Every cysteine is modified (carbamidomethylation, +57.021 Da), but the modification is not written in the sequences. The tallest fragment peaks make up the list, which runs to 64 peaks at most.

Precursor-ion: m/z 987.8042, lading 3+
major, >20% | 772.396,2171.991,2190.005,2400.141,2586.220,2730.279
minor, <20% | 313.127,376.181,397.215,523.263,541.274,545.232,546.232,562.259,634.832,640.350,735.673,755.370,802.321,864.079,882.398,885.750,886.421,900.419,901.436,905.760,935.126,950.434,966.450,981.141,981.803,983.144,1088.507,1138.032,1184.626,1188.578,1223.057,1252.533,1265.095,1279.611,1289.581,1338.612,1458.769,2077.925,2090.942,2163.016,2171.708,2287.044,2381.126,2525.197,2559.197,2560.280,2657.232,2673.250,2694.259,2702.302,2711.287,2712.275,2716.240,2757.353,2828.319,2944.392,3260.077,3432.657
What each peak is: y4 376.181; y5 +W 562.259; y7 +PI 772.396; y24(2+) 1289.581; b9 966.450; b17(2+) 901.436; b20 +DSS 2090.942; b21 +V 2190.005; b22 +P 2287.044; b23 +I 2400.141; b24 +W 2586.220; b25 +S 2673.250; b26 +G 2730.279; y5-NH3 545.232; y7-NH3 755.370; y21-H2O(2+) 1138.032; b18-NH3(2+) 950.434; b21-H2O 2171.991; b26-H2O 2712.275; p-H2O(3+) 981.803; int(PIWSG) 541.274; int(PIWSGV) 640.350
Call: LGVNPTSCHGWVLGEHGDSSVPIWSGVN
Confidence: very likely
PTMs: only the fixed ones
Calculated monoisotopic mass: 2960.3875 Da
Error: +1.1 ppm
Bonds covered: 10 of 27
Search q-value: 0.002
Protein's organism: Mus musculus
Measured neutral mass: 2960.391 Da

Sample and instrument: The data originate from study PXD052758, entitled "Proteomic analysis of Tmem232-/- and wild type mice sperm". Sampled organism(s): Mus musculus. The sample: material: sperm from caudal epididymis; time: 8 weeks old; multiplexed genotypes: Tmem232 knockout and wild type. Protein digestion was performed with trypsin. Mass spectrometer used: timsTOF Pro. Fragment m/z values are singly charged equivalents where a charge could be assigned, and as recorded otherwise.